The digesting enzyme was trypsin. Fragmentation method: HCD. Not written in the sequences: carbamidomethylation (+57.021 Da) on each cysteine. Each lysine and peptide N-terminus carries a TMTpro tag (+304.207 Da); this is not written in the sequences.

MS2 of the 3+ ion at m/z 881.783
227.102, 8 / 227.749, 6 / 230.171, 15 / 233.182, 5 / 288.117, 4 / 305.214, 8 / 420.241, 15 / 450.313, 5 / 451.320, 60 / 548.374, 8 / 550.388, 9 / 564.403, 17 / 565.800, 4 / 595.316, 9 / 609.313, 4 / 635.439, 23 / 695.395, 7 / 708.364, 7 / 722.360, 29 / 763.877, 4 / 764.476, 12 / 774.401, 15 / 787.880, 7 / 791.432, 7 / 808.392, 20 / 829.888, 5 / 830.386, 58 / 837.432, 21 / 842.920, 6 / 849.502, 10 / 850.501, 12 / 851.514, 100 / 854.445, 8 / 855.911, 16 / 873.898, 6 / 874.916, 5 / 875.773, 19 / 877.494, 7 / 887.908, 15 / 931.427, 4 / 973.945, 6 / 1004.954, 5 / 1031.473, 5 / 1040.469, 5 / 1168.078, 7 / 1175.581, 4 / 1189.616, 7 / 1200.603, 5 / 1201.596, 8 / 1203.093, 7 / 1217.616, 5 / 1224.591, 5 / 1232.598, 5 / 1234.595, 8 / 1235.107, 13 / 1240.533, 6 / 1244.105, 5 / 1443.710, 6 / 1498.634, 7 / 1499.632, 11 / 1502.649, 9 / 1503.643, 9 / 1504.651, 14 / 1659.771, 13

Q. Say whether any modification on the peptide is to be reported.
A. Modified: yes (dioxidation on W13).

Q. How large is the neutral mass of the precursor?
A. Taking the proton mass 1.00728 off the m/z and then multiplying by 3 gives 2642.327 Da.

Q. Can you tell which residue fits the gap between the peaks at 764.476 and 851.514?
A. A residue mass of 87.032, that of serine (S), matches the observed gap of 87.038.

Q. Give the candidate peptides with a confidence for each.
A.
1. DNTRPGANSPEMW[+31.9898]SEAIK | 90%

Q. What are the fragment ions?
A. 851.514: y5, 451.320: y1, 722.360: b11^2, 635.439: y3, 875.773: prec-H2O^3, 564.403: y2, 887.908: b13-H2O^2, 774.401: b4-NH3, 420.241: b1, 764.476: y4, 227.102: int(PE), 305.214: whole tag, 787.880: b12^2, 1189.616: a9, 791.432: b4, 1443.710: b11, 1004.954: b15^2, 1031.473: b16-H2O^2, 1217.616: b9, 1040.469: b16^2, 609.313: b9^2, 288.117: int(SEA), 565.800: b8^2, 931.427: b14-H2O^2

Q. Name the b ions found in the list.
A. b1, b4, b8, b9, b11, b12, b15 and b16.